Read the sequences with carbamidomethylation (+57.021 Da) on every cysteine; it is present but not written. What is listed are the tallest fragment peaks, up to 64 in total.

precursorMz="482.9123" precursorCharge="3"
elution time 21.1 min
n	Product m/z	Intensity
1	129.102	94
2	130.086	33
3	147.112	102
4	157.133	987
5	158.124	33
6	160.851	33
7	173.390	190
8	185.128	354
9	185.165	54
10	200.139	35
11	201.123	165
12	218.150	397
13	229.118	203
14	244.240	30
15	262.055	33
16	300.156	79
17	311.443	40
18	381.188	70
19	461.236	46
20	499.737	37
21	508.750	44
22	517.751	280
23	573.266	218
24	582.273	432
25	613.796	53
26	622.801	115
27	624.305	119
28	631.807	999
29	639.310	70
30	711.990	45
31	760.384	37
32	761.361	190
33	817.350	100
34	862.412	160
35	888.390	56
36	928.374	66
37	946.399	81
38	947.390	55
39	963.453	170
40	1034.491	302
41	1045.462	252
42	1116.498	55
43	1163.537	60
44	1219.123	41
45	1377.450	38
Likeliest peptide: AIVEATTHYQDAK
Probability: 99%
Modifications: none
Elemental formula: C63H99N17O22
Calculated mass: 1445.7151 Da
Matched intensity: 80%
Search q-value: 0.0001
Protein match: Pyridoxal 5'-phosphate synthase subunit PdxS (pdxS, A0A0D8FYU8)
Protein positions: 253-265
Protein's organism: Ferrimicrobium acidiphilum
Neutral mass: 1445.715 Da
Order not shown by the fragments: A1-I2, Q10-D11
Peak labels: {"631.81": "y11^2", "157.13": "a2", "582.27": "y10^2", "218.15": "y2", "185.13": "b2", "1034.49": "y9", "517.75": "y9^2", "573.27": "y10-H2O^2", "229.12": "internal-VE", "761.36": "y6", "963.45": "y8", "201.12": "y2-NH3", "862.41": "y7", "624.31": "y5", "622.80": "y11-H2O^2", "147.11": "y1", "129.10": "y1-H2O", "300.16": "internal-VEA", "381.19": "y6^2", "1163.54": "y10", "461.24": "y4", "508.75": "y9-H2O^2", "200.14": "y2-H2O", "130.09": "y1-NH3"}

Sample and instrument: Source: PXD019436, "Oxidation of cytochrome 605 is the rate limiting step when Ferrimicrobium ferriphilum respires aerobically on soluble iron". Biological source: Ferrimicrobium acidiphilum DSM 19497. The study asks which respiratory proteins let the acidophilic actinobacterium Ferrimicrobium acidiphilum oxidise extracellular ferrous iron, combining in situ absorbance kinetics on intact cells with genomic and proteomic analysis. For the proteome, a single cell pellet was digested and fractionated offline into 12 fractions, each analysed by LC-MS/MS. Conditions of this sample: run type: fraction series; strain: DSM 19497; material: cells; fraction: basic reverse phase fraction 05. The digest was prepared with trypsin. Acquired on Orbitrap Fusion with HCD.